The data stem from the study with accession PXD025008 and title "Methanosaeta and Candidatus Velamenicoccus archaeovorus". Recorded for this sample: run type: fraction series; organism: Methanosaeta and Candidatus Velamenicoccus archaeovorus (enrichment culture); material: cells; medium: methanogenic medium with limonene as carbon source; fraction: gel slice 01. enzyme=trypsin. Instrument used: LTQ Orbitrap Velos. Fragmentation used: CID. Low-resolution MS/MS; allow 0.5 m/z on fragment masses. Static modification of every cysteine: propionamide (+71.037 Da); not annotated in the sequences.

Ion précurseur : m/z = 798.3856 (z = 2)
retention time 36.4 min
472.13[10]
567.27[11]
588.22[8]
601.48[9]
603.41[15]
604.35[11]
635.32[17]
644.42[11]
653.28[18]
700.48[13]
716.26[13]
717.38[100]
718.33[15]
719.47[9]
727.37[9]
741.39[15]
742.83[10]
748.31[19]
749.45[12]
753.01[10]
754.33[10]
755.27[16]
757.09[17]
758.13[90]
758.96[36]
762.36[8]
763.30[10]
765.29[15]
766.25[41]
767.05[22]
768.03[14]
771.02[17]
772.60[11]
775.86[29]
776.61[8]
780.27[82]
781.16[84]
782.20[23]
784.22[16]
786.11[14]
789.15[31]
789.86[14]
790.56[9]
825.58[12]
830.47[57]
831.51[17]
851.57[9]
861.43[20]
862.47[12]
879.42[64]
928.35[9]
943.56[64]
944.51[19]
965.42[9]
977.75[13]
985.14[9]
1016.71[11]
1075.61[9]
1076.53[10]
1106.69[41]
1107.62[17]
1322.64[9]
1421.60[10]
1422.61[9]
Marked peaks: y5 603.41 | y6 717.38 | y7 830.47 | y8 943.56 | y9 1106.69 | b6 653.28 | b7 766.25 | b8 879.42 | b13 1421.60 | b6-H2O 635.32 | b7-H2O 748.31 | b8-H2O 861.43 | b12 or y11 1322.64 | prec-H2O++ 789.15 | y6 iso1 718.33 | y7 iso1 831.51 | b8-H2O iso1 862.47 | y8 iso1 944.51 | y9 iso1 1107.62 | b13 iso1 1422.61
Best candidate: SGESEYLINNNTVR 99%
PTMs: none
Elemental formula: C66H106N20O26
Calculated mass: 1594.7587 Da
Precursor error: -1.3 ppm
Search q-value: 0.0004
Measured neutral mass: 1594.757 Da
Residues the ladder does not order: S1-E5, N10-V13